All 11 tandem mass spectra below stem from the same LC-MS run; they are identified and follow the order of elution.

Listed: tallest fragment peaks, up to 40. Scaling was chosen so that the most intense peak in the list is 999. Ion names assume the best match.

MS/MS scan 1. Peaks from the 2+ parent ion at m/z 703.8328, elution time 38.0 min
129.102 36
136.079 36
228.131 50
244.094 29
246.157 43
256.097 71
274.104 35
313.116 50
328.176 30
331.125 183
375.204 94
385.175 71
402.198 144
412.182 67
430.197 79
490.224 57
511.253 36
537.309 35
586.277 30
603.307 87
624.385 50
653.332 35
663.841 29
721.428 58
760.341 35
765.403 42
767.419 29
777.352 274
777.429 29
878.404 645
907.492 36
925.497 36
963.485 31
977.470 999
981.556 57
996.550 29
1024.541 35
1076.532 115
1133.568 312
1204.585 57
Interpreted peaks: y(5) at 603.307; y(8) at 977.470; y(9) at 1076.532; b(2) at 244.094; b(3) at 331.125; b(4) at 430.197; y(1)-H2O at 129.102; b(3)-H2O at 313.116; b(4)-H2O at 412.182; a(4) at 402.198
Likeliest peptide: QDSVWTSEPVMK, highly likely
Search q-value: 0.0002; Observed mass: 1405.651 Da

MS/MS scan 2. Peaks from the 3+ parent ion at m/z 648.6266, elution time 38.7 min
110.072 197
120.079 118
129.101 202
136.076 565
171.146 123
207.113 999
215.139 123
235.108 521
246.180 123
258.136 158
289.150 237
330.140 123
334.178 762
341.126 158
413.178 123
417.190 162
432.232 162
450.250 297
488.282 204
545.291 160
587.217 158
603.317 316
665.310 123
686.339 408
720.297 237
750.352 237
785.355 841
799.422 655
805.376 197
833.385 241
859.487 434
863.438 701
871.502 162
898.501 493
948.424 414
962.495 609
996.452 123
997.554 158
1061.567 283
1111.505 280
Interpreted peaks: y(4) at 450.250; y(7) at 785.355; y(8) at 948.424; y(9) at 1111.505; b(7) at 720.297; b(8) at 833.385; b(8)(2+) at 417.190; b(9) at 996.452; imm. F at 120.079; imm. Y at 136.076
Likeliest peptide: C(cam)KASSGEIYYGYDGAFR, highly likely
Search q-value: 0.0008; Observed mass: 1942.858 Da

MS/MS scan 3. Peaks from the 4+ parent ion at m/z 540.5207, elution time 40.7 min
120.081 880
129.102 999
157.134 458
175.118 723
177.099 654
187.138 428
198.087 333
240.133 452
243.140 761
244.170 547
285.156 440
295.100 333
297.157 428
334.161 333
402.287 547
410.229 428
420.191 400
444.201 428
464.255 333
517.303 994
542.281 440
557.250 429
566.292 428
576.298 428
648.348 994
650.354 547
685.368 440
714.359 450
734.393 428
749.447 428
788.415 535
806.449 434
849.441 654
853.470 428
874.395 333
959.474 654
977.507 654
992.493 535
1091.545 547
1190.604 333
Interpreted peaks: y(1) at 175.118; y(3) at 402.287; y(4) at 517.303; y(5) at 648.348; y(8) at 992.493; y(9) at 1091.545; y(10) at 1190.604; y(7)-NH3 at 874.395; internal GGVA at 285.156; imm. F at 120.081
Likeliest peptide: QGGVASGFQHVVTNEMDVKR, highly likely
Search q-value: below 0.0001; Observed mass: 2158.054 Da

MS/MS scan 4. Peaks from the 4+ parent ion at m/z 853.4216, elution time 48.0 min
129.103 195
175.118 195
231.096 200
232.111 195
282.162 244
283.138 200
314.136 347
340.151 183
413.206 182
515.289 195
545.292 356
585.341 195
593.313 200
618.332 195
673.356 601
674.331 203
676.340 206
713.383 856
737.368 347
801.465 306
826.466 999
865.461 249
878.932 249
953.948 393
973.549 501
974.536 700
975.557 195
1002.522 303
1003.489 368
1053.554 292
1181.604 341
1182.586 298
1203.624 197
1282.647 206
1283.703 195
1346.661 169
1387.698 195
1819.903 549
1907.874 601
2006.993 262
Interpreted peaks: y(1) at 175.118; y(6) at 737.368; y(7) at 865.461; y(8) at 1002.522; y(11) at 1346.661; y(17)(2+) at 953.948; y(18)(2+) at 1003.489; b(6) at 713.383; b(7) at 826.466; b(8) at 973.549; b(10) at 1203.624; y(7)-CH4SO at 801.465; y(10)-CH4SO at 1181.604; b(10)-H2O(2+) at 593.313; b(12)-H2O at 1387.698
Likeliest peptide: KQVEVELFTETTVSGSSEITENHKQSM(ox)SLR, highly likely
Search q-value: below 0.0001; Observed mass: 3409.657 Da

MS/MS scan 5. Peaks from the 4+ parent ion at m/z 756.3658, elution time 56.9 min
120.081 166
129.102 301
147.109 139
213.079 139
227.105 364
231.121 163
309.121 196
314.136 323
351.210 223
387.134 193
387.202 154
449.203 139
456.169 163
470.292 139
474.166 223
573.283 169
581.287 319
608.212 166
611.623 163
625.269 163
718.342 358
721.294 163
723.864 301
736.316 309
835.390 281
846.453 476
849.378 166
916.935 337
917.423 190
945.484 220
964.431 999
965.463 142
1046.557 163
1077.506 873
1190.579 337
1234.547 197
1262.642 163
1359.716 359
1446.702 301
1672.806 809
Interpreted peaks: y(5) at 581.287; y(6) at 718.342; y(7) at 846.453; y(9) at 1046.557; y(11) at 1262.642; y(12) at 1359.716; y(13) at 1446.702; y(13)(2+) at 723.864; y(15) at 1672.806; y(16)(2+) at 916.935; y(16)(3+) at 611.623; b(5) at 573.283; b(7) at 835.390; b(8) at 964.431; b(9) at 1077.506; b(10) at 1190.579; y(1)-H2O at 129.102; internal PES at 314.136; internal C(cam)PE at 387.134; internal LIC(cam) at 387.202; internal C(cam)PES at 474.166; imm. F at 120.081
Likeliest peptide: DLKSEDFELIC(cam)PESPDTTVKHTEFGK, almost certain
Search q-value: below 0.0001; Observed mass: 3021.434 Da

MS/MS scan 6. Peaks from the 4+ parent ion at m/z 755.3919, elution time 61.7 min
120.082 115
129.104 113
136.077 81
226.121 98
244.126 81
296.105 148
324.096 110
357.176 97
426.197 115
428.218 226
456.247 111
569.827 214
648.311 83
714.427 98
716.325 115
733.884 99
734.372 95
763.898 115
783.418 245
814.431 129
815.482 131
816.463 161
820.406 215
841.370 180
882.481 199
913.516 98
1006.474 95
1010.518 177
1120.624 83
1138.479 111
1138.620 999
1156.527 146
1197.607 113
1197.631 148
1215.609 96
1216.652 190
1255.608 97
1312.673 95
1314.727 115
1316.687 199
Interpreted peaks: y(7) at 814.431; y(8) at 913.516; y(10) at 1138.620; y(13)(2+) at 733.884; y(14)(2+) at 783.418; y(16)(2+) at 882.481; b(2) at 244.126; b(8) at 841.370; b(11) at 1156.527; y(1)-H2O at 129.104; y(10)-H2O at 1120.624; b(2)-H2O at 226.121; b(11)-H2O at 1138.479; internal ADGI at 357.176; internal PQEA at 426.197
Likeliest peptide: DKPQEADGIDSVVVVDNVPQVGPDRLEK, highly likely
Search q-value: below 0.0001; Observed mass: 3017.538 Da

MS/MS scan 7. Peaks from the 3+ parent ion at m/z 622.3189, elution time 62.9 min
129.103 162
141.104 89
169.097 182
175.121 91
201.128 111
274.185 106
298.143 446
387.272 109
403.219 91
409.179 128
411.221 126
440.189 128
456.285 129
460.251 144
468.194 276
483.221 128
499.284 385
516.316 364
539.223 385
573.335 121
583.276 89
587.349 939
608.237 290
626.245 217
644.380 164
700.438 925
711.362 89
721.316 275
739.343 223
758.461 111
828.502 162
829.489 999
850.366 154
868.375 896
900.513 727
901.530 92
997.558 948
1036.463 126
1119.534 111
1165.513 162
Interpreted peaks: y(1) at 175.121; y(2) at 274.185; y(3) at 387.272; y(4) at 516.316; y(5) at 587.349; y(6) at 700.438; y(7) at 829.489; y(8) at 900.513; y(9) at 997.558; y(9)(2+) at 499.284; b(6) at 539.223; b(7) at 626.245; b(8) at 739.343; b(9) at 868.375; b(10)(2+) at 483.221; b(11) at 1036.463; b(12) at 1165.513; b(7)-H2O at 608.237; b(8)-H2O at 721.316; b(9)-H2O at 850.366; internal PA-CO at 141.104; internal PA at 169.097; internal LEPA at 411.221
Likeliest peptide: GSDHAASLEPAELAELVR, almost certain
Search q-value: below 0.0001; Observed mass: 1863.935 Da

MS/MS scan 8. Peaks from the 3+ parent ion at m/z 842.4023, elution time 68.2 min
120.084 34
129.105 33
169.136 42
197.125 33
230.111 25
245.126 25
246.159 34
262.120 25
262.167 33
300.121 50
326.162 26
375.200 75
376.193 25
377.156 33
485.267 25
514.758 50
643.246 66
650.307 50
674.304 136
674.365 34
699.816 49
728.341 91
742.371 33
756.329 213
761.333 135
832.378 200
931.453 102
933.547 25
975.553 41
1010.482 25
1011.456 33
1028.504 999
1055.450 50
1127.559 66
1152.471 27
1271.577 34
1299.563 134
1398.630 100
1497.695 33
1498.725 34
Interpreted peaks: y(2) at 246.159; y(3) at 375.200; y(6) at 674.304; y(7) at 761.333; y(8) at 832.378; y(9) at 931.453; y(10) at 1028.504; y(10)(2+) at 514.758; y(11) at 1127.559; b(2) at 262.120; b(5) at 643.246; b(6) at 756.329; b(9) at 1055.450; b(11) at 1299.563; b(12) at 1398.630; b(12)(2+) at 699.816; b(13) at 1497.695; y(10)-H2O at 1010.482; y(10)-NH3 at 1011.456; internal PF at 245.126; internal PDS at 300.121
Likeliest peptide: FNDEHIPDSPFVVPVASPSDEAR, almost certain
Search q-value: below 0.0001; Observed mass: 2524.185 Da

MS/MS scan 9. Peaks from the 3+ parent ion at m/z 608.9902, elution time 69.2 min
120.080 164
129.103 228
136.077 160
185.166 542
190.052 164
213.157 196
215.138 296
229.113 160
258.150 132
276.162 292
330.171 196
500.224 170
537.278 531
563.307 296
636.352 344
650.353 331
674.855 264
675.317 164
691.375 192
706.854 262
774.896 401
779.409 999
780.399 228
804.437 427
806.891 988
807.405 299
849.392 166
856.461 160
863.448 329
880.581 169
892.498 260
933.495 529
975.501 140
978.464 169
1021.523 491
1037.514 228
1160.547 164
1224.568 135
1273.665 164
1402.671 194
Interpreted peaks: y(5) at 563.307; y(6) at 691.375; y(7) at 804.437; y(8) at 933.495; b(5) at 537.278; b(6) at 650.353; b(7) at 779.409; b(8) at 892.498; b(9) at 1021.523; y(1)-H2O at 129.103; y(11)-NH3(2+) at 636.352; internal SEL at 330.171
Likeliest peptide: HTLQGLEIELQSELSK, highly likely
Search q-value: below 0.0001; Observed mass: 1823.949 Da

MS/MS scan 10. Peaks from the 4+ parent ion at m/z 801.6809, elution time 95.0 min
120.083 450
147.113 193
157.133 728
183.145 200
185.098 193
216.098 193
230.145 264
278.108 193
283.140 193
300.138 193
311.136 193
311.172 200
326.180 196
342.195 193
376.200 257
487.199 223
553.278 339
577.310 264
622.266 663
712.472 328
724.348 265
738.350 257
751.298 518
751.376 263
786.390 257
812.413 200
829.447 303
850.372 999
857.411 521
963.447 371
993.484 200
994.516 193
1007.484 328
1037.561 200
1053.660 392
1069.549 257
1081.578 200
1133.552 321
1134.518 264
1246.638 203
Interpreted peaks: y(1) at 147.113; y(6) at 712.472; y(9) at 1053.660; b(7) at 786.390; b(10) at 1133.552; b(11) at 1246.638; b(19)(2+) at 994.516; b(3)-CH4SO at 311.172; b(10)-CH4SO at 1069.549; imm. F at 120.083
Likeliest peptide: NM(ox)IRPGTAFELLEAQAATGYIIDPIKNLK, highly likely
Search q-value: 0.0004; Observed mass: 3202.694 Da

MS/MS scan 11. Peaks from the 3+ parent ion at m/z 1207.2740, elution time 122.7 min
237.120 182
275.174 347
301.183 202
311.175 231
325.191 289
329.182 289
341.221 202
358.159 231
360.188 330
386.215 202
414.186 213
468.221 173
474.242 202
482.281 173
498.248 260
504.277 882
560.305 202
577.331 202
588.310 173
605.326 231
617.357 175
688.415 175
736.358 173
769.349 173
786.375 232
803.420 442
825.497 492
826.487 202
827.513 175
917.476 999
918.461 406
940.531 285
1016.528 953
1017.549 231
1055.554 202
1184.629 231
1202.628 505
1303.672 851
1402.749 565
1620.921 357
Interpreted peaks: y(3) at 275.174; y(5) at 504.277; y(6) at 617.357; y(8) at 803.420; y(9) at 917.476; y(10) at 1016.528; y(11) at 1202.628; y(12) at 1303.672; y(13) at 1402.749; b(5) at 605.326; y(11)-H2O at 1184.629; b(3)-H2O at 360.188; b(4)-H2O at 474.242; b(5)-NH3 at 588.310; a(2) at 237.120; internal TLN-H2O at 311.175; internal TLN at 329.182; internal LNI at 341.221; internal LED at 358.159
Likeliest peptide: YTLNILEDLGDGQKVNDDTIVTWVNDALTQAGK, highly likely
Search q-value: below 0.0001; Observed mass: 3618.800 Da

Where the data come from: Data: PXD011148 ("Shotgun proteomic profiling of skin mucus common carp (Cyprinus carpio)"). Sampled organism(s): Cyprinus carpio. Mucus solubilized in urea/thiourea/CHAPS lysis buffer, sonicated; 1D SDS-PAGE, silver staining, in-gel trypsin digestion; nano-LC on a 25 cm PepMap C18 column, TripleTOF 5600+ with IDA library runs and SWATH quantification. The peptides come from proteins digested with trypsin. What were the spectra measured on? TripleTOF 5600.